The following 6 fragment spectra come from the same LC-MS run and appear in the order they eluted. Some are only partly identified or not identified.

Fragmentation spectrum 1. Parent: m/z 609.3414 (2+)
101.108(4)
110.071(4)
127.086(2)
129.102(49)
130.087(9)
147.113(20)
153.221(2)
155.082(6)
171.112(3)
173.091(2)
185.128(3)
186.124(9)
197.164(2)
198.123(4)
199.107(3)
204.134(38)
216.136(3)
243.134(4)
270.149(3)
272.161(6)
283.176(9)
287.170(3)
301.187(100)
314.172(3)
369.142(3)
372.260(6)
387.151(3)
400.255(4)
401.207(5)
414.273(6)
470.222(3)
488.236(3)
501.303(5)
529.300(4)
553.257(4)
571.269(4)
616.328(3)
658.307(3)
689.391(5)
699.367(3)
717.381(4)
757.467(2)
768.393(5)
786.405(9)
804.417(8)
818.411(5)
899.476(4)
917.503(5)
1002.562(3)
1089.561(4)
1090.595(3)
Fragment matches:
- 147.113: y1
- 204.134: y2
- 301.187: y3
- 414.273: y4
- 501.303: y5
- 689.391: y7
- 818.411: y8
- 1002.562: y10
- 1089.561: y11
- 216.136: b2
- 287.170: b3
- 400.255: b4
- 529.300: b5
- 616.328: b6
- 717.381: b7
- 804.417: b8
- 917.503: b9
- 129.102: y1-H2O
- 130.087: y1-NH3
- 186.124: y2-H2O
- 283.176: y3-H2O
- 401.207: y8-NH3++
- 198.123: b2-H2O
- 199.107: b2-NH3
- 270.149: b3-NH3
- 699.367: b7-H2O
- 786.405: b8-H2O
- 899.476: b9-H2O
- 101.108: a1
- 372.260: a4
- 127.086: internal PG-CO
- 155.082: internal PG
- 185.128: internal AL
- 243.134: internal LE
- 272.161: internal SAL
- 314.172: internal ALE
Best candidate: KSALESTSLPGK [99%]
Elemental formula: C52H92N14O19
Monoisotopic mass: 1216.6663 Da
Matched intensity: 89%
Bond coverage: 11 of 11
Species: Haloferax volcanii
Observed mass: 1216.668 Da

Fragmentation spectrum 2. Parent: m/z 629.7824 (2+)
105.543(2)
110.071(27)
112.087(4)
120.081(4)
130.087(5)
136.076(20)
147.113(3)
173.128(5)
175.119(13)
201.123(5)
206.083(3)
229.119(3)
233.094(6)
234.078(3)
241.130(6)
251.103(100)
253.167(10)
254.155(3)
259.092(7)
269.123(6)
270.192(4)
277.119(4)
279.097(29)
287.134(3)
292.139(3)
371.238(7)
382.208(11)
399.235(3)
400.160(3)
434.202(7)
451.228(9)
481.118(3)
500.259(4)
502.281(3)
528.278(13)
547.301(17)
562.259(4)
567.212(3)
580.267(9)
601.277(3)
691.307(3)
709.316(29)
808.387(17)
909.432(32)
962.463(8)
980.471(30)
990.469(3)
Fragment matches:
- 175.119: y1
- 451.228: y3
- 580.267: y4
- 709.316: y5
- 808.387: y6
- 909.432: y7
- 980.471: y8
- 279.097: b2
- 287.134: y2-NH3
- 434.202: y3-NH3
- 562.259: y4-H2O
- 691.307: y5-H2O
- 962.463: y8-H2O
- 251.103: a2
- 173.128: internal TV-CO
- 201.123: internal TV
- 229.119: internal VE
- 259.092: internal EE
- 277.119: internal EF
- 112.087: Imm-R-NH3
- 120.081: Imm-F
- 136.076: Imm-Y
Best candidate: DYATVEEFER [99%]
Elemental formula: C55H79N13O21
Monoisotopic mass: 1257.5513 Da
Matched intensity: 69%
Bond coverage: 7 of 9
Observed mass: 1257.550 Da

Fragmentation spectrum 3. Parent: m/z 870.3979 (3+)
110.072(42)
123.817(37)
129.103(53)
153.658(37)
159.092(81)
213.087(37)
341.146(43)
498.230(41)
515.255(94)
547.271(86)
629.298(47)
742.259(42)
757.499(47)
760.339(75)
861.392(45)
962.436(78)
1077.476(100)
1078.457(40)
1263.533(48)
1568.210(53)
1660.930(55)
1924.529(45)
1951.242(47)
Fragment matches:
- 515.255: y4
- 629.298: y5
- 760.339: y6
- 861.392: y7
- 962.436: y8
- 1263.533: y10
- 498.230: y4-NH3
- 213.087: internal PD
- 341.146: internal PDQ
- 159.092: Imm-W
Best candidate: FKGLGEM[+15.9949]NPDQLWDTTMNPENR [90%]
Elemental formula: C111H169N31O38S2
Monoisotopic mass: 2608.1686 Da
Matched intensity: 46%
Bond coverage: 6 of 21
Species: Haloferax volcanii
Observed mass: 2608.172 Da

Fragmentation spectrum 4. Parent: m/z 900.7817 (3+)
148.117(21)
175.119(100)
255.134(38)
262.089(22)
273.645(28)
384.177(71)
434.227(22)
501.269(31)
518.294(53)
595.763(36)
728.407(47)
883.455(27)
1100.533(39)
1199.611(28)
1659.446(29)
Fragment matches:
- 175.119: y1
- 501.269: y4
- 728.407: y7
- 1100.533: y11
- 1199.611: y12
- 262.089: b2
Best candidate: NM[+15.9949]ITGASQADNAVLVVAADDGVAPQTR [60%]
Observed mass: 2699.323 Da

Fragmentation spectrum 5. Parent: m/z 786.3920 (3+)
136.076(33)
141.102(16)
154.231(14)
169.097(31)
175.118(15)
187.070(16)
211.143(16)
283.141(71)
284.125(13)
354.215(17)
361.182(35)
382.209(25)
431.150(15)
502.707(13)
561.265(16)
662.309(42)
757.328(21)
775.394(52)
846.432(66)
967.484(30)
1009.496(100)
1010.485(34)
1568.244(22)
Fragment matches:
- 175.118: y1
- 361.182: y3
- 561.265: y5
- 662.309: y6
- 775.394: y7
- 846.432: y8
- 1009.496: y9
- 757.328: b8
- 141.102: internal AP-CO
- 169.097: internal AP
- 187.070: internal GE
- 211.143: internal PI
- 283.141: internal PAN
- 382.209: internal PANV
- 136.076: Imm-Y
Best candidate: VGEEDVGAPIPANVYALTAEGER [90%]
Elemental formula: C102H161N27O37
Monoisotopic mass: 2356.1547 Da
Matched intensity: 78%
Bond coverage: 8 of 22
Species: Haloferax volcanii
Observed mass: 2356.154 Da

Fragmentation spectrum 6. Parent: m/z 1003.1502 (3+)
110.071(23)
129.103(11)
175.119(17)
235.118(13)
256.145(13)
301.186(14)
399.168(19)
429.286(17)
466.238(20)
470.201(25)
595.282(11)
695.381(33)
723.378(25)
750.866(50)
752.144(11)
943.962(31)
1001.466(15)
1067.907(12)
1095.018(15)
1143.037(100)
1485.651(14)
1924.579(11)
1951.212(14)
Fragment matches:
- 175.119: y1
- 466.238: y4
- 595.282: y5
- 750.866: y12++
- 943.962: y16++
- 1001.466: y17++
- 1143.037: y19++
- 301.186: b3
- 723.378: b7
- 695.381: a7
- 235.118: internal HP
- 399.168: internal PWD
- 470.201: internal PWDA
- 110.071: Imm-H
Best candidate: KATGVEHPWDAISDLMFTQREEFSGR [90%]
Elemental formula: C132H199N37O42S
Monoisotopic mass: 3006.4294 Da
Matched intensity: 77%
Bond coverage: 8 of 25
Observed mass: 3006.429 Da

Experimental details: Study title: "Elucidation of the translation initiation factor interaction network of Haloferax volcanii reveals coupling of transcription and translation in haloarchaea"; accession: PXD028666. The sample was prepared from Haloferax volcanii. The study maps the protein-protein interaction network of archaeal translation initiation factors and RNA polymerase subunits in Haloferax volcanii. N-terminally His6-tagged baits were overproduced in deletion or wild-type strains, affinity isolated under high salt, and co-isolated proteins identified by LC-MS/MS, with DHFR-overproducing and empty-vector strains as negative controls, in three biological replicates. Experimental condition: material: cytoplasmic extract, nickel affinity eluate; extract: His6-tag co-affinity isolation, tryptic digest. The protease here was trypsin. Spectra from LTQ Orbitrap Velos, fragmentation method HCD.